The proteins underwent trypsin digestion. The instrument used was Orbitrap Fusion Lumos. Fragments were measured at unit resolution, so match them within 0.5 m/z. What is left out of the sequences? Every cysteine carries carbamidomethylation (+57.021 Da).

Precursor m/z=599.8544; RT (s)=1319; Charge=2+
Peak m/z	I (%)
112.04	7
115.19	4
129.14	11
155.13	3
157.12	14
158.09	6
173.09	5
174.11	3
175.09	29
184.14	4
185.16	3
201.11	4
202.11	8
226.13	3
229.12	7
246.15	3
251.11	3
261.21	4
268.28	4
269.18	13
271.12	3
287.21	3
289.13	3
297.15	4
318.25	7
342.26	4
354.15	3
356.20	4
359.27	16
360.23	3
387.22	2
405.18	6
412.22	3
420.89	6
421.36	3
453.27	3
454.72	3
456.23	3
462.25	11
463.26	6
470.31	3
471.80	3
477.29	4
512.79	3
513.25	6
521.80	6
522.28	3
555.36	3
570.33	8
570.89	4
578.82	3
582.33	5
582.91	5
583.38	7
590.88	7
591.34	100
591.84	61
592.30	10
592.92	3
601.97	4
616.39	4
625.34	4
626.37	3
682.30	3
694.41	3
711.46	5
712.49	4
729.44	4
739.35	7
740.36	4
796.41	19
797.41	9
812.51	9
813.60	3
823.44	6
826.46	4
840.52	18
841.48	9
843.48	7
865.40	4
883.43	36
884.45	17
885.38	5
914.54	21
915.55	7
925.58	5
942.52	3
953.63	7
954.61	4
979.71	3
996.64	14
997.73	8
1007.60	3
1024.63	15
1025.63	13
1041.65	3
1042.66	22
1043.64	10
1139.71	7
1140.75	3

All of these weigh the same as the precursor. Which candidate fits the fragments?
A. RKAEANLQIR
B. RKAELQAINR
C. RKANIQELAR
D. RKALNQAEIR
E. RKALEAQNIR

C, sequence RKANIQELAR. Matching b and y ions: 9 for A, 11 for B, 19 for C, 12 for D and 10 for E.

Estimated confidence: almost certain, 99%
Marked peaks: precursor-H2O^2 591.34 | precursor-NH3^2 591.84 | y_1 175.09 | y_9 1042.66 | y_8 914.54 | b_7 840.52 | y_3 359.27 | b_9 1024.63 | a_9 996.64 | y_1-H2O 157.12 | a_1 129.14 | y_9 iso1 1043.64 | b_7 iso1 841.48 | a_7 812.51 | y_7 843.48 | y_2-NH3 229.12 | y_8 iso1 915.55 | b_8 953.63 | b_5 583.38 | b_7-NH3 823.44 | y_3-NH3 342.26 | b_2-NH3 268.28 | y_6 729.44 | b_8 iso1 954.61 | y_5 616.39 | y_7-NH3 826.46 | y_2 246.15 | b_9-NH3 1007.60 | b_6-NH3 694.41 | y_3 iso1 360.23 | b_4-NH3 453.27